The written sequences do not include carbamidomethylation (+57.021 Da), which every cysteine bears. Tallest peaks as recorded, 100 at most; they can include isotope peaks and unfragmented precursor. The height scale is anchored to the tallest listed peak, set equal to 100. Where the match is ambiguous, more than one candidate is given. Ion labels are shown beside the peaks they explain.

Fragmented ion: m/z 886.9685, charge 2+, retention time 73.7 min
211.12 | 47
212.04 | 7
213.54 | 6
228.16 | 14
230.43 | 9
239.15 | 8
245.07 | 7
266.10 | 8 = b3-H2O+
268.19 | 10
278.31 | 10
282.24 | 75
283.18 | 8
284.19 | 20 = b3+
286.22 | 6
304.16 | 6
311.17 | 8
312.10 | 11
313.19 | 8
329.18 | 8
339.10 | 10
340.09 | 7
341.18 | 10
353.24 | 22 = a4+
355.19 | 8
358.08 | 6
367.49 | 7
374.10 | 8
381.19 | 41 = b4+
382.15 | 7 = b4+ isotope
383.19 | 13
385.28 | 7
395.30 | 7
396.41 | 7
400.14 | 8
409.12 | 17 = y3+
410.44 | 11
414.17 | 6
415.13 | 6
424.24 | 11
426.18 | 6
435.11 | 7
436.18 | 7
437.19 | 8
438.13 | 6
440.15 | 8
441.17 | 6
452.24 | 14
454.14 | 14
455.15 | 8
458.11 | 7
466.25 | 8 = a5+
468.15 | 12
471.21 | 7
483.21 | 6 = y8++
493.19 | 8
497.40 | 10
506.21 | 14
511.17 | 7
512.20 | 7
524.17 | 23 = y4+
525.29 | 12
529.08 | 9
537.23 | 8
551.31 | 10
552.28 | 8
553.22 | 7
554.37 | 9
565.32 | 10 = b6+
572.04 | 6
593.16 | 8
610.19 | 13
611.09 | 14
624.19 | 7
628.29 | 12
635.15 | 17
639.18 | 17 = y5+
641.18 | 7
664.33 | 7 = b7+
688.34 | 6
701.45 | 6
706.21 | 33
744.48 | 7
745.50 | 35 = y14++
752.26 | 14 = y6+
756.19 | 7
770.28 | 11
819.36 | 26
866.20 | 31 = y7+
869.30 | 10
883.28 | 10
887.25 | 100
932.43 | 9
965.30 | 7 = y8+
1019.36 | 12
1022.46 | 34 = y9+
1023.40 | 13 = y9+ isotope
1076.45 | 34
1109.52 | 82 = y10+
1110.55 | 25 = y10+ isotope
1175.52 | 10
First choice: GLLPIAVSGVNIDDMMK
Assignment confidence: 99%
Chemical formula: C77H133N19O24S2 | Theoretical neutral mass: 1771.9212 Da | Precursor error: +0.7 ppm | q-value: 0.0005 | Source protein: Glucose-6-phosphate isomerase (pgi, P80860) | Position in protein: 215-231 | Organism: Bacillus subtilis | Measured neutral mass: 1771.922 Da

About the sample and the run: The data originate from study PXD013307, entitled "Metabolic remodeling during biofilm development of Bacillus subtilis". Taxonomy: Bacillus subtilis subsp. subtilis NCIB 3610 = ATCC 6051 = DSM 10. Experimental condition: strain: NCIB 3610; material: pellicle biofilm cells; time: 32 h. Proteins were cut into peptides with trypsin. Peptides were fragmented with HCD. Fragment masses are of low resolution, good to about 0.5 m/z.